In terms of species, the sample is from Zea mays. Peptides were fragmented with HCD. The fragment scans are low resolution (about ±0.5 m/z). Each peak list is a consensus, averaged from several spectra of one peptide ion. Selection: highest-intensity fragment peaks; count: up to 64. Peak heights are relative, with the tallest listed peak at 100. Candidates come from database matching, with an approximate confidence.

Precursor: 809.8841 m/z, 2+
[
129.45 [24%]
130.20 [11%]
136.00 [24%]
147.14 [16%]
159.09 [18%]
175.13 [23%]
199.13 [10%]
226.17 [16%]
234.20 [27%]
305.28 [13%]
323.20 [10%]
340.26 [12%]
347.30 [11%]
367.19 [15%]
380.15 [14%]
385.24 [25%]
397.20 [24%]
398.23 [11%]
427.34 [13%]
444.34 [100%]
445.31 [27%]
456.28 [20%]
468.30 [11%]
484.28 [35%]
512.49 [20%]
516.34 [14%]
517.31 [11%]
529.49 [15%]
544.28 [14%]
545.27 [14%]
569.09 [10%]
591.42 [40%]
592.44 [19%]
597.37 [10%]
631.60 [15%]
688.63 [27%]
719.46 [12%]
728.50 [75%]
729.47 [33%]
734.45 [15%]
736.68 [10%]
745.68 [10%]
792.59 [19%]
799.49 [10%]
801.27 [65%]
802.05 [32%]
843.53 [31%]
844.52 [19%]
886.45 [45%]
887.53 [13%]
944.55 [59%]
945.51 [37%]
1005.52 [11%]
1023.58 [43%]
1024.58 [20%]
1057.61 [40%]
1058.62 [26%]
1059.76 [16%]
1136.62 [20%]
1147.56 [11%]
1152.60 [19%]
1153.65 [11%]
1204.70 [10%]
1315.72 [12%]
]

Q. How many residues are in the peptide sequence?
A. The peptide has 15 residues.

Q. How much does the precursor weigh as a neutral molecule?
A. First m/z − 1.00728, then × 2: 1617.754 Da.

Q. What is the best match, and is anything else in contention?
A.
#1 ENGGGFLTDHFPTAR - confident

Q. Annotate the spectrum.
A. 175.13 -> y1; 226.17 -> b2-H2O; 340.26 -> b4-H2O; 347.30 -> y3; 397.20 -> b5-H2O; 427.34 -> y4-NH3; 444.34 -> y4; 445.31 -> y4 M+1; 529.49 -> y9^2+; 544.28 -> b6-H2O; 591.42 -> y5; 592.44 -> y5 M+1; 631.60 -> y11^2+; 688.63 -> y13^2+; 728.50 -> y6; 729.47 -> y6 M+1; 745.68 -> y14^2+; 801.27 -> prec-H2O^2+; 843.53 -> y7; 844.52 -> y7 M+1; 944.55 -> y8; 945.51 -> y8 M+1; 1057.61 -> y9; 1058.62 -> y9 M+1; 1147.56 -> a11; 1204.70 -> y10

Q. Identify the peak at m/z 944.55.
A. For m/z 944.55, the assignment is y8: the last 8 residues (TDHFPTAR), charge 1+.

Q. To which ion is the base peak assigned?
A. The ion at m/z 444.34 is y4, corresponding to the last 4 residues (PTAR), charge 1+.

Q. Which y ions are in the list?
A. y1, y3, y4, y5, y6, y7, y8, y9, y10, y11, y13 and y14.